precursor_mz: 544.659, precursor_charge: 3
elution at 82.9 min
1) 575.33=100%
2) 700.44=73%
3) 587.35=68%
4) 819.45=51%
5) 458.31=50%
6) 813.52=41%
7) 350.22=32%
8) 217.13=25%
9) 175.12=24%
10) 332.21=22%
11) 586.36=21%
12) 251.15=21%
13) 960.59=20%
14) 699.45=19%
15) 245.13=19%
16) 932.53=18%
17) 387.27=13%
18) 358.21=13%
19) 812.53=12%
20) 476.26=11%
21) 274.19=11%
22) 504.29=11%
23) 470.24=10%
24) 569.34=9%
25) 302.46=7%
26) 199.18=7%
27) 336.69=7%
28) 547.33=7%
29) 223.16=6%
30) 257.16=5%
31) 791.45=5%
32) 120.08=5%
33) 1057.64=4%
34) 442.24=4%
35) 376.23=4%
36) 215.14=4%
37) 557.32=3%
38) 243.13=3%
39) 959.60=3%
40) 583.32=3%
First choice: HLVPGAPFLLQ[+0.9840]ALVR [0.99]
Modifications: deamidation on Q11
Elemental formula: C78H126N20O18
Annotated peaks:
* 175.12 = y1
* 274.19 = y2
* 387.27 = y3
* 458.31 = y4
* 587.35 = y5
* 700.44 = y6
* 813.52 = y7
* 960.59 = y8
* 1057.64 = y9
* 251.15 = b2
* 350.22 = b3
* 504.29 = b5
* 575.33 = b6
* 336.69 = b7^2
* 819.45 = b8
* 932.53 = b9
* 257.16 = y2-NH3
* 332.21 = b3-H2O
* 557.32 = b6-H2O
* 223.16 = a2
* 547.33 = a6
* 791.45 = a8
* 215.14 = internal LQ[+0.9840]-CO
* 217.13 = internal PF-CO
* 243.13 = internal LQ[+0.9840]
* 245.13 = internal PF
* 358.21 = internal PFL
* 470.24 = internal PGAPF
* 583.32 = internal PGAPFL
* 120.08 = immonium F

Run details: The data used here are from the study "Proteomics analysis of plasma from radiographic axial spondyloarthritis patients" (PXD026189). The sample comes from Homo sapiens. Sample details: material: depleted plasma; time: baseline; treatment: none (pre-treatment); clinical group: axial spondyloarthritis, non-responder. Proteins were subjected to digestion with trypsin. Acquisition was done on Q Exactive HF.